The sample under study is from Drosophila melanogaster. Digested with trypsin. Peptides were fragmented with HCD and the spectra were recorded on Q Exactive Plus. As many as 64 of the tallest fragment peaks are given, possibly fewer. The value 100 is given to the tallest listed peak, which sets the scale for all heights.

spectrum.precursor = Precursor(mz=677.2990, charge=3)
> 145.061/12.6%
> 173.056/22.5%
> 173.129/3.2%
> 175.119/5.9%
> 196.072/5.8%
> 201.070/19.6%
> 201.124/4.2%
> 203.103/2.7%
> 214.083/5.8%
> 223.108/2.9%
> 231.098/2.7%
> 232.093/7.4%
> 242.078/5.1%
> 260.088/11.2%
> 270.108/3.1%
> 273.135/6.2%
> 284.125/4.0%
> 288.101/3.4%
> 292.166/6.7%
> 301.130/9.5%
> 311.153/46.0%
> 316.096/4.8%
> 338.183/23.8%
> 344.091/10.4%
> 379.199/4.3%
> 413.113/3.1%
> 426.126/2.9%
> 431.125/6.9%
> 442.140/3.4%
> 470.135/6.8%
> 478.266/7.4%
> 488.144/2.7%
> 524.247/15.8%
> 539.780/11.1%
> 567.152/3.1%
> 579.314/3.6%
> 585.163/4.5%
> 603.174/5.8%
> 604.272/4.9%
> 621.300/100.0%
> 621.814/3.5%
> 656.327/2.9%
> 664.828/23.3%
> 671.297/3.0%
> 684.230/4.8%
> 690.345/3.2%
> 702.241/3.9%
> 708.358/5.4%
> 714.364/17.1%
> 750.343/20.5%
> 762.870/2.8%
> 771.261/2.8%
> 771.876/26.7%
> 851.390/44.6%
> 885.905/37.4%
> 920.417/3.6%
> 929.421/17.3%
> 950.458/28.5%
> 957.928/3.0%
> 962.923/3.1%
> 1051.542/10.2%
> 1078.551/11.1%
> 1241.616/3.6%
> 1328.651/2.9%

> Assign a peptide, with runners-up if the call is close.
DGSC(nem)DVSYKVTEPGEYR 99%

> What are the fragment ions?
145.06 -> a2, 173.06 -> b2, 173.13 -> int VT-CO, 175.12 -> y1, 201.12 -> int VT, 203.10 -> int TE-CO, 231.10 -> int TE, 232.09 -> a3, 242.08 -> b3-H2O, 260.09 -> b3, 284.13 -> int EPG, 288.10 -> int SC(nem)-CO, 292.17 -> int YK, 311.15 -> y5^2, 316.10 -> int SC(nem), 338.18 -> y2, 344.09 -> int C(nem)D, 379.20 -> int SYK, 413.11 -> int SC(nem)D-H2O, 431.13 -> int SC(nem)D, 470.14 -> b4-H2O, 478.27 -> int VSYK, 488.14 -> b4, 524.25 -> y4, 539.78 -> y9^2, 585.16 -> b5-H2O, 603.17 -> b5, 604.27 -> y5-NH3, 621.30 -> y5, 664.83 -> y11^2, 671.30 -> prec-H2O^3, 684.23 -> b6-H2O, 702.24 -> b6, 714.36 -> y12^2, 750.34 -> y6, 762.87 -> y13-H2O^2, 771.26 -> b7-H2O, 771.88 -> y13^2, 851.39 -> y7, 885.91 -> y14^2, 920.42 -> y15-H2O^2, 929.42 -> y15^2, 950.46 -> y8, 957.93 -> y16^2, 1078.55 -> y9, 1241.62 -> y10, 1328.65 -> y11

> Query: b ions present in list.
b2, b3, b4, b5 and b6.

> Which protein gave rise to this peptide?
Filamin-A (cher, Q9VEN1), residues 1856 to 1872 (other genes whose proteins hold it: 2).

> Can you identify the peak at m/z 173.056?
Ion b2 is the peak at m/z 173.056: the first 2 residues (DG), charge 1+.